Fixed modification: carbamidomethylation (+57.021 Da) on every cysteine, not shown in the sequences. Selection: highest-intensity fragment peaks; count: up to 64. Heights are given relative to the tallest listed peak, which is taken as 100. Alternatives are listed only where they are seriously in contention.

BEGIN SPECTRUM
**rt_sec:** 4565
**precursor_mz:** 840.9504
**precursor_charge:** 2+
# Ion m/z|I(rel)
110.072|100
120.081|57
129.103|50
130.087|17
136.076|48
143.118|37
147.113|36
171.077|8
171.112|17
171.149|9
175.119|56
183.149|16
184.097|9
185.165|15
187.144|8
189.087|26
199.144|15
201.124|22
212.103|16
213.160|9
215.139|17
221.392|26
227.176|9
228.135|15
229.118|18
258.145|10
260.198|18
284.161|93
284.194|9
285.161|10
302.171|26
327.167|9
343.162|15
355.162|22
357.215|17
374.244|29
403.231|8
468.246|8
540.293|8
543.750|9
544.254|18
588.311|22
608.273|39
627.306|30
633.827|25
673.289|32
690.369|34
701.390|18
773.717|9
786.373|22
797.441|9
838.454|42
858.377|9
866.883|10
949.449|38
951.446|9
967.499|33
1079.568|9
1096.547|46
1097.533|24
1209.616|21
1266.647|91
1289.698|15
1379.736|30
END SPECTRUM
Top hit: STLLGLEEHLNALDR (99%)
Formula: C72H121N21O25
Theoretical neutral mass: 1679.8842 Da
Share of listed intensity explained: 53%
Source protein: Triokinase/FMN cyclase (TKFC, Q3LXA3)
Measured neutral mass: 1679.886 Da
Residues whose order the peaks leave open: N11-A12, L13-D14
Fragment annotation: 110.072 = imm(H) | 284.161 = b3-18 | 1266.647 = y11 | 175.119 = y1 | 1096.547 = y9 | 838.454 = y7 | 143.118 = internal LG-28 | 690.369 = y12^2 | 967.499 = y8 | 1379.736 = y12 | 302.171 = b3 | 189.087 = b2 | 633.827 = y11^2 | 201.124 = internal LD-28 | 588.311 = y5 | 1209.616 = y10 | 701.390 = y6 | 229.118 = internal LD | 171.112 = internal LG | 215.139 = internal TL | 228.135 = internal LN | 227.176 = internal LL | 797.441 = y14^2 | 171.077 = b2-18 | 403.231 = y3 | 187.144 = internal TL-28

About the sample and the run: Material from Homo sapiens was analysed. Experimental condition: material: liver tissue; method: LC-MS/MS, Q Exactive HF. Fragmentation = HCD.